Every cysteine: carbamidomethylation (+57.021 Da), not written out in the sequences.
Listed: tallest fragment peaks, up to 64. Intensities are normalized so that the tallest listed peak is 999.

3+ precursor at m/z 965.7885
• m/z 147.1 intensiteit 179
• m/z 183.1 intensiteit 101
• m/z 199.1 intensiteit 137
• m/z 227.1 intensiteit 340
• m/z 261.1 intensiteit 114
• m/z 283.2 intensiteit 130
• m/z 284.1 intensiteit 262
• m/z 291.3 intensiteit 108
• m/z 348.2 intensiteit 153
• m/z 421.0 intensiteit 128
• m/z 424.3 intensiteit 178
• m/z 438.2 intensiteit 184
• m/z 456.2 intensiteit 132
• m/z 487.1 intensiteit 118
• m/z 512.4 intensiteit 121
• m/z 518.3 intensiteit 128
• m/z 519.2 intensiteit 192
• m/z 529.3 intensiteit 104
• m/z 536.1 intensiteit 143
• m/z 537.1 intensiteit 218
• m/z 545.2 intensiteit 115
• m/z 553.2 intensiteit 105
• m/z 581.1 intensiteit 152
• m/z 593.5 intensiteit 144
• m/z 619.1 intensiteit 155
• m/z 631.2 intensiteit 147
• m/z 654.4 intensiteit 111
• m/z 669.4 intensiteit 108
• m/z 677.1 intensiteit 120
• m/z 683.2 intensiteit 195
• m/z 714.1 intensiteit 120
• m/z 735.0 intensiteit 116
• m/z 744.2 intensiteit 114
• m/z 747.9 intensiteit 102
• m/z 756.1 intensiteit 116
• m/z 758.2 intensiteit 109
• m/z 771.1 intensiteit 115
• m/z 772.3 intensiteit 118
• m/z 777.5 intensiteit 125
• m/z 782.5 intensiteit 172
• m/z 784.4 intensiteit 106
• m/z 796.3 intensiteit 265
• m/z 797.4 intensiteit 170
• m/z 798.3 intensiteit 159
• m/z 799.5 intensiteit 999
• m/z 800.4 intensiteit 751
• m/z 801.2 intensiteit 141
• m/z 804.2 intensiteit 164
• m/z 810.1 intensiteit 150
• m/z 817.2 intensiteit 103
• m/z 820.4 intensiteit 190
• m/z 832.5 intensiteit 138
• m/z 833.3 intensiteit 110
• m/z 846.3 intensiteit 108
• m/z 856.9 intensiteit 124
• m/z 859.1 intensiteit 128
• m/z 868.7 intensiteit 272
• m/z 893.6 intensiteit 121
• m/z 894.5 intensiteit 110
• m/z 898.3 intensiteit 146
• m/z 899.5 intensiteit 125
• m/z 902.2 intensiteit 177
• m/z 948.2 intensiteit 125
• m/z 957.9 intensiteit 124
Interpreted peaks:
y1 +K: 147.1
y2 +N: 261.1
y3 +S: 348.2
y5 +GL: 518.3
y6 +L: 631.2
y8 +PA: 799.5
y9 +V: 898.3
b2 +[Gln->pyro-Glu]-QS: 199.1
b6: 683.2
b7 +L: 796.3
b14(2+): 820.4
b5-NH3: 519.2
a3: 284.1
b5 or b9(2+): 536.1
b7 13C: 797.4
Peptide call: [Gln->pyro-Glu]-QSLSHM[Oxidation]LCDDQDLPEGATVPALGLSNK
Posterior probability: 99%
Formula: C121H195N33O45S2; Calculated mass: 2894.3426 Da; Mass error: +0.4 ppm; Intensity explained: 32%; Cleavages seen: 11 of 26; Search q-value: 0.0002; Source protein: Elongator complex protein 2 (Elp2, Q91WG4); Taxon: Mus musculus; Precursor neutral mass: 2894.344 Da

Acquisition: Origin (species): Mus musculus. Sample conditions: material: foetal testis; time: embryonic day 16.5; genotype: wild type; treatment: benzonase; extract: anti-HA immunoprecipitation. Proteins were subjected to digestion with trypsin. How were the spectra acquired? On Orbitrap Fusion Lumos, using HCD. Fragment masses are of low resolution, good to about 0.5 m/z.